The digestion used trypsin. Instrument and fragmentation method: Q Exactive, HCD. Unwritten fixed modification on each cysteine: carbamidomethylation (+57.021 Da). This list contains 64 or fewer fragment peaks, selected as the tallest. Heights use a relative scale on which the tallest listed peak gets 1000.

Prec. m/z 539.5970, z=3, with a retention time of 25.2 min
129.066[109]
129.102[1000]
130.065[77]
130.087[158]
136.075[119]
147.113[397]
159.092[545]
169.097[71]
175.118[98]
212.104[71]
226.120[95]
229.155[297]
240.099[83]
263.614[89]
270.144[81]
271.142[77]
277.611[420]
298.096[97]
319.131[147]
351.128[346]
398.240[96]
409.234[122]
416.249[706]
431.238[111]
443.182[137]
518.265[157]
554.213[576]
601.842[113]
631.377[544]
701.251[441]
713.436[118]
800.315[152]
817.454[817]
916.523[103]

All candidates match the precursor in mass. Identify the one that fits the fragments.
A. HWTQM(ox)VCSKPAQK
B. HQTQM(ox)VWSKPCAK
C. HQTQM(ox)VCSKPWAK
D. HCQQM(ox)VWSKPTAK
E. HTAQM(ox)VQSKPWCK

Answer: D
Count of matched b and y ions: 1 for A, 1 for B, 1 for C, 12 for D and 1 for E.

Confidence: fairly confident, 90%
Annotation:
- y1, 147.113
- y4, 416.249
- y6, 631.377
- y7, 817.454
- y7²⁺, 409.234
- y8, 916.523
- b2, 298.096
- b4, 554.213
- b4²⁺, 277.611
- b5, 701.251
- b5²⁺, 351.128
- b6, 800.315
- y1-H2O, 129.102
- y1-NH3, 130.087
- y4-H2O, 398.240
- int(PTA), 270.144
- Imm-W, 159.092